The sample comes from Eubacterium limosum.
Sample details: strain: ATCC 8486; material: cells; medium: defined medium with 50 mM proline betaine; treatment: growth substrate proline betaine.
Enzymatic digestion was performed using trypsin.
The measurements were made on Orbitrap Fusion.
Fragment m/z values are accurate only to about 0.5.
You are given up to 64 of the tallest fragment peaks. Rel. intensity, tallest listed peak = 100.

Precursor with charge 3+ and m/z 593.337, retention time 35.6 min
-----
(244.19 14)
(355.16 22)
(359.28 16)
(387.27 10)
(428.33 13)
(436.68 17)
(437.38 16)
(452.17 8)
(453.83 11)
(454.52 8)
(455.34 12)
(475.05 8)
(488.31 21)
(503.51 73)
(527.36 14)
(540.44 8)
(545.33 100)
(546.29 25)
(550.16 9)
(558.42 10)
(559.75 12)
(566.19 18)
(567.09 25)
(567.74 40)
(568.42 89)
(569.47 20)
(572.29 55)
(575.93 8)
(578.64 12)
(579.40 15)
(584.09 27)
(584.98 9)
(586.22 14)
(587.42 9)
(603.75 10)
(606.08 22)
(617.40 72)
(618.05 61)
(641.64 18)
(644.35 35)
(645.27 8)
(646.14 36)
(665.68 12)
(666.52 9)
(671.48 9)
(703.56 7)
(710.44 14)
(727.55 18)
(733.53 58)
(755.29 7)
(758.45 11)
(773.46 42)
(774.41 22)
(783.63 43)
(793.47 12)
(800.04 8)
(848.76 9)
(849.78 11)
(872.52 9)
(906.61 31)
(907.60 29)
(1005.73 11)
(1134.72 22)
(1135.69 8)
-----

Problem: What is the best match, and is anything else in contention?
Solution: VILEIPAGLVEVGEDPK (99%)

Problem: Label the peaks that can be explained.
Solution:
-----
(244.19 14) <y2>
(355.16 22) <none>
(359.28 16) <y3>
(387.27 10) <y7^2>
(428.33 13) <none>
(436.68 17) <y8^2>
(437.38 16) <none>
(452.17 8) <none>
(453.83 11) <b9^2>
(454.52 8) <none>
(455.34 12) <b4>
(475.05 8) <none>
(488.31 21) <y4>
(503.51 73) <b10^2>
(527.36 14) <none>
(540.44 8) <a5>
(545.33 100) <y5>
(546.29 25) <y5 13C>
(550.16 9) <none>
(558.42 10) <none>
(559.75 12) <none>
(566.19 18) <none>
(567.09 25) <none>
(567.74 40) <b11^2>
(568.42 89) <b5>
(569.47 20) <b5 13C>
(572.29 55) <none>
(575.93 8) <none>
(578.64 12) <none>
(579.40 15) <none>
(584.09 27) <none>
(584.98 9) <none>
(586.22 14) <none>
(587.42 9) <none>
(603.75 10) <none>
(606.08 22) <y12^2>
(617.40 72) <b12^2>
(618.05 61) <none>
(641.64 18) <none>
(644.35 35) <y6>
(645.27 8) <y6 13C>
(646.14 36) <b13^2>
(665.68 12) <none>
(666.52 9) <none>
(671.48 9) <none>
(703.56 7) <none>
(710.44 14) <b14^2>
(727.55 18) <none>
(733.53 58) <none>
(755.29 7) <y7-H2O>
(758.45 11) <none>
(773.46 42) <y7>
(774.41 22) <y7 13C>
(783.63 43) <y15^2>
(793.47 12) <b8>
(800.04 8) <none>
(848.76 9) <none>
(849.78 11) <none>
(872.52 9) <y8>
(906.61 31) <b9>
(907.60 29) <none>
(1005.73 11) <b10>
(1134.72 22) <b11>
(1135.69 8) <b11 13C>
-----

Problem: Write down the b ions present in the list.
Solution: b4, b5, b8, b9, b10, b11, b12, b13 and b14.

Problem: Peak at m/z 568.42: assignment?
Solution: Peak m/z 568.42 -> b5: the first 5 residues (VILEI), charge 1+.